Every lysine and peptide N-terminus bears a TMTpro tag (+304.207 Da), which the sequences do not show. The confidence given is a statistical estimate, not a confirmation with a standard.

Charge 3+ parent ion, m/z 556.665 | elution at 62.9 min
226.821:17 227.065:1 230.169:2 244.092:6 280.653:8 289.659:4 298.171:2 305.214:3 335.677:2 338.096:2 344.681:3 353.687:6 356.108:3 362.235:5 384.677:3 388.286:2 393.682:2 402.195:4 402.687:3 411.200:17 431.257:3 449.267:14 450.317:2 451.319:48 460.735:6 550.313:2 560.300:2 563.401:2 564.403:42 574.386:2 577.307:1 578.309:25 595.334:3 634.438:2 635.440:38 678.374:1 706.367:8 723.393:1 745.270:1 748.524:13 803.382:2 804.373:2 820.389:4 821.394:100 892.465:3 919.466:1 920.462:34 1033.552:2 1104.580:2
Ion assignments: internal QD at 244.092 | intact tag at 305.214 | b1+ at 362.235 | b2-H2O+ at 431.257 | b2+ at 449.267 | y1+ at 451.319 | a3+ at 550.313 | b3-H2O+ at 560.300 | y2+ at 564.403 | b3+ at 578.309 | y3+ at 635.440 | a4+ at 678.374 | b4+ at 706.367 | y4+ at 748.524 | b5-H2O+ at 803.382 | b5-NH3+ at 804.373 | b5+ at 821.394 | a6+ at 892.465 | b6+ at 920.462 | b7+ at 1033.552 | b8+ at 1104.580
Best hit: GSEQDVIALK - 99%
PTMs: only the fixed ones | Monoisotopic mass: 1666.9751 Da | Protein's organism: Bdellovibrio bacteriovorus | Neutral mass: 1666.973 Da | Stretches of unproven order: none

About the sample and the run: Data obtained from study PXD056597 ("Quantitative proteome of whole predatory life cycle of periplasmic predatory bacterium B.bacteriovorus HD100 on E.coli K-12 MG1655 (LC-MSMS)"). Source organism: Bdellovibrio bacteriovorus HD100. Conditions of this sample: strain: HD100 and K-12 MG1655; material: cell pellet; genotype: wild type; medium: Ca/HEPES buffer. Protease for the digest: trypsin. Instrument for these spectra: Orbitrap Fusion Lumos.